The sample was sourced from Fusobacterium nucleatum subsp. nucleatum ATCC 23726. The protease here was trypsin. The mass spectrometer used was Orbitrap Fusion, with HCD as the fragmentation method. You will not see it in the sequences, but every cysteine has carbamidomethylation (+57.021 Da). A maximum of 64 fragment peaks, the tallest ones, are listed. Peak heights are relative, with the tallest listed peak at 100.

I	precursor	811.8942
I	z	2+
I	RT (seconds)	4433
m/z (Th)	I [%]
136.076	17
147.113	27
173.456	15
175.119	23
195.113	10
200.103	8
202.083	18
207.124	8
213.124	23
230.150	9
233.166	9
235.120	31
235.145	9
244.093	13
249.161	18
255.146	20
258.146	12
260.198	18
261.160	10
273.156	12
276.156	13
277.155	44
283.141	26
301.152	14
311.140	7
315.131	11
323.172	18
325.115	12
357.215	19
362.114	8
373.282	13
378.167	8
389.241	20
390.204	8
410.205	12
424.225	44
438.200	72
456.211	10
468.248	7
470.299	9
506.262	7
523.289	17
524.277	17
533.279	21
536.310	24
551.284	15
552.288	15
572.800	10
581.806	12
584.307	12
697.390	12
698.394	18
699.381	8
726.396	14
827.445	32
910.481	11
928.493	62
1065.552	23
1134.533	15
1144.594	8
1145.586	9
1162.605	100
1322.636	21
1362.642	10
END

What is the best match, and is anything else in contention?
GGSVCPHTTSFGFIR
Confidence: very strong, 99%

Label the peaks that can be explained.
{"175.119": "y1", "202.083": "b3", "273.156": "a4", "283.141": "b4-18", "301.152": "b4", "524.277": "y9-18^2+", "533.279": "y9^2+", "572.800": "y10-18^2+", "581.806": "y10^2+", "726.396": "y6", "827.445": "y7", "910.481": "y8-18", "928.493": "y8", "1065.552": "y9", "1144.594": "y10-18", "1145.586": "y10-17", "1162.605": "y10", "1322.636": "y11"}

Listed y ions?
y1, y6, y7, y8, y9, y10 and y11.

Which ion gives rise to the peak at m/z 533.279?
The ion y9^2+ accounts for m/z 533.279: the last 9 residues (HTTSFGFIR), charge 2+.